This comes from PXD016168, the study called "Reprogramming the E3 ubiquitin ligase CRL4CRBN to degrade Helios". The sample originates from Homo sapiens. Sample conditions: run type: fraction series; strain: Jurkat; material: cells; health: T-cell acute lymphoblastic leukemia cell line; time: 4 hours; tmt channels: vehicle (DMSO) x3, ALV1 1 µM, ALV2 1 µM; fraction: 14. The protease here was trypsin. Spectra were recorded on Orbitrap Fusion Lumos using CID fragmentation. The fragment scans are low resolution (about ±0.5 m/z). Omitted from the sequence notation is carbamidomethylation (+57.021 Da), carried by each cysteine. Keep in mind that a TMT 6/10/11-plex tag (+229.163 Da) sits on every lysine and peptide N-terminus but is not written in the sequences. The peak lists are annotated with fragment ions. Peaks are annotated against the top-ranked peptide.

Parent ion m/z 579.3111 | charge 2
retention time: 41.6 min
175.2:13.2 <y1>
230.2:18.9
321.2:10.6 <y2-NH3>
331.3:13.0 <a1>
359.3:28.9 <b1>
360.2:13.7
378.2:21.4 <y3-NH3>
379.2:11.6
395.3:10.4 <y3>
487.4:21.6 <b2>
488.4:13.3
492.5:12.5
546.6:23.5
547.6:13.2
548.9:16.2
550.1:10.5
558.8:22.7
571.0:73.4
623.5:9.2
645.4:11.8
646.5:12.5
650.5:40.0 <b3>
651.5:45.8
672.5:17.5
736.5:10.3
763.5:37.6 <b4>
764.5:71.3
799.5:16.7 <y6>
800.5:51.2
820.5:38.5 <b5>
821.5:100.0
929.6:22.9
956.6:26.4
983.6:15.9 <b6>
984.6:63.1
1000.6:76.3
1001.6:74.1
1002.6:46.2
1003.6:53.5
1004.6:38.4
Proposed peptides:
* EQYLGYR	near certain
Mods: only the fixed ones
Calculated monoisotopic mass: 1156.6080 Da
Precursor mass error: -0.3 ppm
Intensity explained: 22%
Protein: Nucleoporin p58/p45 (NUP58, Q9BVL2)
Location: 415-421
Observed mass: 1156.608 Da
Residues the ladder does not order: none